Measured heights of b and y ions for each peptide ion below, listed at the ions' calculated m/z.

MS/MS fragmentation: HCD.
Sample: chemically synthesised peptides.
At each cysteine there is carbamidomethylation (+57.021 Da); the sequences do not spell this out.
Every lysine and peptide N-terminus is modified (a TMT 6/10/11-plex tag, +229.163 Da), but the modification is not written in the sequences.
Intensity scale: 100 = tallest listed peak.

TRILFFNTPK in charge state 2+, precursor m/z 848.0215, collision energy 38
331.218 / 8.0% b1
376.276 / 31.0% y1
473.328 / 100.0% y2
487.319 / 18.0% b2
504.316 / 2.0% b6++
561.337 / 7.0% b7++
574.376 / 16.0% y3
600.403 / 6.0% b3
611.861 / 4.0% b8++
682.916 / 3.0% y9++
688.419 / 10.0% y4
713.487 / 4.0% b4
835.488 / 11.0% y5
860.556 / 6.0% b5
982.556 / 11.0% y6
1007.624 / 7.0% b6
1095.640 / 6.0% y7
1121.667 / 11.0% b7
1208.724 / 5.0% y8
1222.715 / 8.0% b8

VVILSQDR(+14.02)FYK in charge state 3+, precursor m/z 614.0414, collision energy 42
329.239 / 99.0% b1
376.276 / 67.0% y1
428.307 / 97.0% b2
428.766 / 48.0% y4++
539.339 / 72.0% y2
541.391 / 100.0% b3
577.858 / 7.0% b8++
593.825 / 5.0% y7++
650.367 / 9.0% y8++
651.393 / 5.0% b9++
654.475 / 44.0% b4
686.407 / 59.0% y3
706.909 / 10.0% y9++
741.507 / 16.0% b5
756.443 / 31.0% y10++
984.593 / 14.0% b7
1299.726 / 7.0% y8
1412.810 / 6.0% y9
1511.878 / 6.0% y10

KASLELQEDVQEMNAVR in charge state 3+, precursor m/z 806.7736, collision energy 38
175.119 / 53.0% y1
274.187 / 4.0% y2
294.218 / 7.0% b1++
329.736 / 10.0% b2++
345.224 / 5.0% y3
373.252 / 37.0% b3++
429.794 / 19.0% b4++
459.267 / 6.0% y4
494.316 / 100.0% b5++
550.858 / 27.0% b6++
587.428 / 10.0% b1
590.308 / 17.0% y5
614.887 / 16.0% b7++
658.465 / 3.0% b2
679.408 / 8.0% b8++
719.350 / 10.0% y6
736.922 / 27.0% b9++
745.497 / 5.0% b3
786.456 / 6.0% b10++
847.409 / 15.0% y7
858.581 / 4.0% b4
946.477 / 17.0% y8
987.624 / 14.0% b5
1061.504 / 12.0% y9
1100.708 / 4.0% b6
1122.601 / 3.0% b16++
1190.547 / 8.0% y10
1431.690 / 4.0% y12

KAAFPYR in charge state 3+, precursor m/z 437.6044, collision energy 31
175.119 / 53.0% y1
218.121 / 1.0% y3++
294.218 / 8.0% b1++
329.736 / 7.0% b2++
365.255 / 31.0% b3++
435.235 / 7.0% y3
438.789 / 100.0% b4++
487.315 / 10.0% b5++
568.847 / 33.0% b6++
582.303 / 5.0% y4
653.341 / 5.0% y5
724.378 / 10.0% y6
729.502 / 1.0% b3
876.571 / 4.0% b4

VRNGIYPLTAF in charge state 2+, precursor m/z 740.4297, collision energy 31
166.086 / 14.0% y1
237.123 / 11.0% y2
329.239 / 2.0% b1
338.171 / 5.0% y3
385.248 / 4.0% b5++
466.779 / 27.0% b6++
485.340 / 2.0% b2
515.306 / 51.0% b7++
548.308 / 16.0% y5
571.848 / 65.0% b8++
599.383 / 3.0% b3
622.372 / 100.0% b9++
656.404 / 2.0% b4
657.890 / 61.0% b10++
711.371 / 5.0% y6
769.488 / 14.0% b5
932.552 / 47.0% b6
1029.604 / 1.0% b7
1142.688 / 18.0% b8
1151.621 / 3.0% y10
1243.736 / 7.0% b9
1314.773 / 2.0% b10

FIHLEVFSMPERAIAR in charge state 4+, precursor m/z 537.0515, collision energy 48
175.119 / 28.0% y1
246.156 / 4.0% y2
293.693 / 7.0% y5++
314.194 / 29.0% b3++
359.240 / 3.0% y3
370.736 / 5.0% b4++
377.239 / 93.0% b1
406.741 / 6.0% y7++
430.277 / 9.0% y4
435.258 / 13.0% b5++
472.261 / 4.0% y8++
484.792 / 2.0% b6++
490.323 / 100.0% b2
515.777 / 6.0% y9++
586.378 / 2.0% y5
589.311 / 10.0% y10++
590.322 / 4.0% y15+++
627.382 / 25.0% b3
638.845 / 8.0% y11++
703.366 / 5.0% y12++
740.466 / 1.0% b4
759.909 / 2.0% y13++
812.474 / 2.0% y7

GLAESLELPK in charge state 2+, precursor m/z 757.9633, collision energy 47
287.192 / 85.0% b1
376.276 / 36.0% y1
400.276 / 74.0% b2
471.313 / 51.0% b3
473.328 / 100.0% y2
586.413 / 8.0% y3
600.355 / 82.0% b4
687.387 / 93.0% b5
715.455 / 3.0% y4
800.472 / 33.0% b6
929.514 / 38.0% b7
1042.598 / 3.0% b8

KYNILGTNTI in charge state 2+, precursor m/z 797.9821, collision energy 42
132.102 / 16.7% y1
233.150 / 33.3% y2
545.855 / 91.7% b5++
574.366 / 95.8% b6++
587.428 / 58.3% b1
624.889 / 25.0% b7++
681.911 / 20.8% b8++
750.491 / 16.7% b2
864.534 / 100.0% b3
977.618 / 29.2% b4
1090.703 / 12.5% b5
1147.724 / 12.5% b6

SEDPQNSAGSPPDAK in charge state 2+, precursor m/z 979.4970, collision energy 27
317.202 / 2.0% b1
376.276 / 8.0% y1
446.245 / 8.0% b2
447.313 / 59.0% y2
561.272 / 100.0% b3
659.393 / 3.0% y4
699.365 / 3.0% y12++
756.445 / 37.0% y5
786.383 / 3.0% b5
843.477 / 4.0% y6
900.499 / 9.0% y7
987.458 / 4.0% b7
1115.517 / 2.0% b9
1172.611 / 2.0% y10
1202.549 / 13.0% b10
1397.722 / 22.0% y12
1511.681 / 8.0% b13

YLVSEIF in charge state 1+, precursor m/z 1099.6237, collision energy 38
279.170 / 1.0% y2
393.234 / 100.0% b1
506.318 / 83.0% b2
605.386 / 37.0% b3
692.418 / 27.0% b4
821.461 / 27.0% b5
934.545 / 3.0% b6

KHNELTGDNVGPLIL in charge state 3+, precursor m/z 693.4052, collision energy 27
245.186 / 11.0% y2
455.323 / 4.0% y4
484.290 / 2.0% b4++
512.344 / 2.0% y5
540.832 / 3.0% b5++
591.356 / 2.0% b6++
619.867 / 1.0% b7++
677.380 / 12.0% b8++
734.401 / 41.0% b9++
783.936 / 34.0% b10++
812.446 / 100.0% b11++
860.973 / 3.0% b12++
917.515 / 22.0% b13++

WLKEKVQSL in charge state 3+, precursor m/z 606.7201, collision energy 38
132.102 / 22.2% y1
219.134 / 22.2% y2
347.193 / 5.6% y3
416.250 / 100.0% b1
443.799 / 33.3% b3++
508.321 / 72.2% b4++
529.334 / 44.4% b2
645.413 / 66.6% y7++
686.950 / 27.8% b5++
701.955 / 94.5% y8++
736.484 / 22.2% b6++
800.513 / 11.1% b7++
803.519 / 33.3% y5
886.591 / 5.6% b3
932.561 / 22.2% y6